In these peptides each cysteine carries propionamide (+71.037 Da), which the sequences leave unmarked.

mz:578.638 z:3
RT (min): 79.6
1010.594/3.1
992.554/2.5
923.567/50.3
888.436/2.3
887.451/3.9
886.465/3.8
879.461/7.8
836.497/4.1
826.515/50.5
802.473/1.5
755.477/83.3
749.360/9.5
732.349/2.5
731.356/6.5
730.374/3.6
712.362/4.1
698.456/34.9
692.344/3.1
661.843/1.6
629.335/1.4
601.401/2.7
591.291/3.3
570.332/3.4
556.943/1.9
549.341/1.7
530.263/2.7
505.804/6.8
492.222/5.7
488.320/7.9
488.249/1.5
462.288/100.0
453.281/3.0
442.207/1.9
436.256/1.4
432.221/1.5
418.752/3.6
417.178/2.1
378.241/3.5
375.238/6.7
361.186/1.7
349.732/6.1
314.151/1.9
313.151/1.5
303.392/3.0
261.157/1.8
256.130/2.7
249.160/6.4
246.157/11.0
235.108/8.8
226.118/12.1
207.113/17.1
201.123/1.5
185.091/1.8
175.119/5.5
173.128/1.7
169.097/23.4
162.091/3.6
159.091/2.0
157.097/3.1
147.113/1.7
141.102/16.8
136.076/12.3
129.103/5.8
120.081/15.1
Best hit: VPTM(ox)ALTVGVGTVMDAR [90%]
Modified residues: oxidation on M4; Elemental formula: C73H128N20O24S2; Calculated monoisotopic mass: 1732.8852 Da; Explained intensity: 11%; Precursor neutral mass: 1732.892 Da; Order not fixed by the main ion series: V1-L6, V8-G9
Peak annotations:
1010.594/3.1 (?)
992.554/2.5 (?)
923.567/50.3 (?)
888.436/2.3 (y9-NH3)
887.451/3.9 (y9-H2O)
886.465/3.8 (b9)
879.461/7.8 (?)
836.497/4.1 (?)
826.515/50.5 (?)
802.473/1.5 (?)
755.477/83.3 (?)
749.360/9.5 (y7)
732.349/2.5 (y7-NH3)
731.356/6.5 (y7-H2O)
730.374/3.6 (b7)
712.362/4.1 (b7-H2O)
698.456/34.9 (?)
692.344/3.1 (y6)
661.843/1.6 (?)
629.335/1.4 (b6)
601.401/2.7 (?)
591.291/3.3 (y5)
570.332/3.4 (?)
556.943/1.9 (?)
549.341/1.7 (?)
530.263/2.7 (?)
505.804/6.8 (?)
492.222/5.7 (y4)
488.320/7.9 (?)
488.249/1.5 (?)
462.288/100.0 (?)
453.281/3.0 (?)
442.207/1.9 (?)
436.256/1.4 (?)
432.221/1.5 (?)
418.752/3.6 (?)
417.178/2.1 (?)
378.241/3.5 (?)
375.238/6.7 (?)
361.186/1.7 (y3)
349.732/6.1 (?)
314.151/1.9 (?)
313.151/1.5 (?)
303.392/3.0 (?)
261.157/1.8 (?)
256.130/2.7 (?)
249.160/6.4 (?)
246.157/11.0 (y2)
235.108/8.8 (?)
226.118/12.1 (?)
207.113/17.1 (?)
201.123/1.5 (?)
185.091/1.8 (?)
175.119/5.5 (y1)
173.128/1.7 (?)
169.097/23.4 (?)
162.091/3.6 (?)
159.091/2.0 (?)
157.097/3.1 (?)
147.113/1.7 (?)
141.102/16.8 (?)
136.076/12.3 (?)
129.103/5.8 (?)
120.081/15.1 (?)

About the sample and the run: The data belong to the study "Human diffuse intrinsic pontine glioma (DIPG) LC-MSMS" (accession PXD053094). Sample: Homo sapiens. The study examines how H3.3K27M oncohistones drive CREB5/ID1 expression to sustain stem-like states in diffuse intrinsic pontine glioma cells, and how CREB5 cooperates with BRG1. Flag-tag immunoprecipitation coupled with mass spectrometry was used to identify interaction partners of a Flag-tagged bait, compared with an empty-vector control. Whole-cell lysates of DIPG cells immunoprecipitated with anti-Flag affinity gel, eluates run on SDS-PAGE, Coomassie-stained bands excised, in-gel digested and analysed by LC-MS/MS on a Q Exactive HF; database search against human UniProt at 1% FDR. The sample: material: anti-Flag immunoprecipitate from whole-cell lysate; extract: Flag affinity pull-down, SDS-PAGE gel bands. Proteolysis was carried out with trypsin. Acquisition: HCD on Q Exactive HF.